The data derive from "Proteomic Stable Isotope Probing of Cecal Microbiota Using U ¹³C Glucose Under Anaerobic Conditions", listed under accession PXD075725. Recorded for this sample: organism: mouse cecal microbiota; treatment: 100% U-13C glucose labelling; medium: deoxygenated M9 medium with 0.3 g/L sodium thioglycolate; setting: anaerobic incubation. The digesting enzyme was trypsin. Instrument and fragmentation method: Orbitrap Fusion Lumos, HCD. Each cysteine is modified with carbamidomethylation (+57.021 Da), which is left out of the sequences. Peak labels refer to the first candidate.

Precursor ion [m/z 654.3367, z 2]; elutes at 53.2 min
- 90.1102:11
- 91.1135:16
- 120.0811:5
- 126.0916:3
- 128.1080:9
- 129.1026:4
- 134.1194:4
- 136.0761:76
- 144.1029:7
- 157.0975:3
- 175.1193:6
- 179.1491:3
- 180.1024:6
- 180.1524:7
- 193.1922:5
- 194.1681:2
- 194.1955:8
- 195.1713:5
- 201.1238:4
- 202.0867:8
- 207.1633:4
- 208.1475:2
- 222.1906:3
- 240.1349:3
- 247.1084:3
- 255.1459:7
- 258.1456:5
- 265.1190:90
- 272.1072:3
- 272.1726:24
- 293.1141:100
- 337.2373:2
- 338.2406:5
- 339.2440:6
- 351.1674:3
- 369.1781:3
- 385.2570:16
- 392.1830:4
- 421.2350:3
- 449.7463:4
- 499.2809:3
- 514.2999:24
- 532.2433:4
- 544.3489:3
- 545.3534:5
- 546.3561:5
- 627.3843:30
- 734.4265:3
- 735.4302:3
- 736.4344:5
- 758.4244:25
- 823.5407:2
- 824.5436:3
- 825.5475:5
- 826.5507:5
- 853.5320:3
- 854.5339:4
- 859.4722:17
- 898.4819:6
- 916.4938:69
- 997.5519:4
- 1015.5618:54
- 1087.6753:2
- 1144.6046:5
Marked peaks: 175.1193 -> y_1 +R; 272.1726 -> y_2 +P; 385.2570 -> y_3 +I; 514.2999 -> y_4 +E; 627.3843 -> y_5 +I; 758.4244 -> y_6 +M; 859.4722 -> y_7 +T; 916.4938 -> y_8 +G; 1015.5618 -> y_9 +V; 1144.6046 -> y_10 +E; 293.1141 -> b_2 +YE; 392.1830 -> b_3 +V; 255.1459 -> y_2-NH3; 421.2350 -> y_7-H2O 2+; 898.4819 -> y_8-H2O; 449.7463 -> y_8-H2O 2+; 997.5519 -> y_9-H2O; 499.2809 -> y_9-H2O 2+; 532.2433 -> b_5-H2O; 265.1190 -> a_2; 129.1026 -> internal VG-CO; 157.0975 -> internal VG; 240.1349 -> internal VGT-H2O; 258.1456 -> internal VGT; 136.0761 -> imm. Y
Leading candidate: YEVGTMIEIPR
Confidence: 0.99
Modifications: none; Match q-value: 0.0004; Observed mass: 1306.659 Da; Order not fixed by the main ion series: none